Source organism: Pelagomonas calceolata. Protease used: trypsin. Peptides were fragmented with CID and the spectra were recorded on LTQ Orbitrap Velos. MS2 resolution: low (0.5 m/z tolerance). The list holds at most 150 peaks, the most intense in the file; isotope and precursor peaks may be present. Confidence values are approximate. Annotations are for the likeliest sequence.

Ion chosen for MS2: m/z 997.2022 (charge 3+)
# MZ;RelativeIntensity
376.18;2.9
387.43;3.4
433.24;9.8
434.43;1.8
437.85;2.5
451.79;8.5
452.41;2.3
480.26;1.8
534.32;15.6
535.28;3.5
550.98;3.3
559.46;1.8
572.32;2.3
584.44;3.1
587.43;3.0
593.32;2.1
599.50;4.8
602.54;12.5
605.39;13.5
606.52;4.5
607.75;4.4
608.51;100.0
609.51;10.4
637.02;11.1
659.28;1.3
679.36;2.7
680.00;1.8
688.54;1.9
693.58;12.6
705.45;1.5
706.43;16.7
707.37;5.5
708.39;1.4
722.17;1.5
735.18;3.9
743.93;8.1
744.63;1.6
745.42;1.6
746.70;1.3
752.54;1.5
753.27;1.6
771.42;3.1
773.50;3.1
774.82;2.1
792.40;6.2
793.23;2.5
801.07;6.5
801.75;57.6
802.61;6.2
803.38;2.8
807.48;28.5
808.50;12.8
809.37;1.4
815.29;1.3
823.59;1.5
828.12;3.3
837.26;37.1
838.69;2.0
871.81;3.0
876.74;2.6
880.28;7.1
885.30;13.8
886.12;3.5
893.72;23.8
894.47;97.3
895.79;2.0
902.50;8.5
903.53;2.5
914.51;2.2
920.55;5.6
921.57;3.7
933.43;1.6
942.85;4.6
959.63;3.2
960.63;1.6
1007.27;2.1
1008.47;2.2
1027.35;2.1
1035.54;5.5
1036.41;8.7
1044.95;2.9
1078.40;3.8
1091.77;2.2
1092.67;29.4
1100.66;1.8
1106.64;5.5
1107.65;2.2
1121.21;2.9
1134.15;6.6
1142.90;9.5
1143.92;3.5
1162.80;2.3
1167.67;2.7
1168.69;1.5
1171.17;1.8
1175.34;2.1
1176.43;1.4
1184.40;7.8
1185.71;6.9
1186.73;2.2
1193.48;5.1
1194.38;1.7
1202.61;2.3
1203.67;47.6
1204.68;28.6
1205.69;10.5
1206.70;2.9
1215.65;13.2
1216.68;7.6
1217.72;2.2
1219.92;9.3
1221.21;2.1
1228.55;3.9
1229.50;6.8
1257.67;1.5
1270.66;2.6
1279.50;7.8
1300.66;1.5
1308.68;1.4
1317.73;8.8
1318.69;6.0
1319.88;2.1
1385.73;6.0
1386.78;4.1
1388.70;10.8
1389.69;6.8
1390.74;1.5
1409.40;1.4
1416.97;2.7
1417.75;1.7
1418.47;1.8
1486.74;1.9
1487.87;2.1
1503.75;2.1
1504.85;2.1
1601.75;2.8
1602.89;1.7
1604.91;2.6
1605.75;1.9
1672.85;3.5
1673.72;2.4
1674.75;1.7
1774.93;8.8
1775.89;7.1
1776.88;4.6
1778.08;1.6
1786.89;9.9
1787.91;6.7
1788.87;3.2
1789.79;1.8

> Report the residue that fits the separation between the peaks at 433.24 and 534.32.
The gap comes to 101.08. The residue that fits is threonine (T), residue mass 101.05.

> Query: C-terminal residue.
K, that is, lysine.

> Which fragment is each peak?
376.18 y1 | 433.24 y2 | 534.32 y3 | 605.39 y4 | 706.43 y5 | 807.48 y6 | 920.55 y7 | 1106.64 y9 | 1203.67 y10 | 602.54 y10++ | 1317.73 y11 | 1388.70 y12 | 1503.75 y13 | 1604.91 y14 | 1774.93 y16 | 587.43 b1 | 773.50 b3 | 902.50 b4 | 451.79 b4++ | 1215.65 b7 | 608.51 b7++ | 637.02 b8++ | 1385.73 b9 | 693.58 b9++ | 1601.75 b11 | 801.75 b11++ | 1672.85 b12 | 837.26 b12++ | 1786.89 b13 | 893.72 b13++ | 1142.90 b18++ | 959.63 y8-H2O | 1185.71 y10-H2O | 743.93 b10++ or y13-NH3++ | 1219.92 b20-H2O++ or b20-NH3++ | 434.43 y2 13C | 535.28 y3 13C | 606.52 y4 13C | 707.37 y5 13C | 808.50 y6 13C | 921.57 y7 13C | 960.63 y8-H2O 13C | 1107.65 y9 13C | 1204.68 y10 13C | 1216.68 b7 13C | 1318.69 y11 13C | 1386.78 b9 13C | 1389.69 y12 13C | 1504.85 y13 13C | 1602.89 b11 13C | 1605.75 y14 13C | 1673.72 b12 13C | 1775.89 y16 13C | 1787.91 b13 13C

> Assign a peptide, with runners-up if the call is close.
[TMT6plex]-K[TMT6plex]GEEPTDGITDANPEGLTTATGK[TMT6plex]
How sure: confident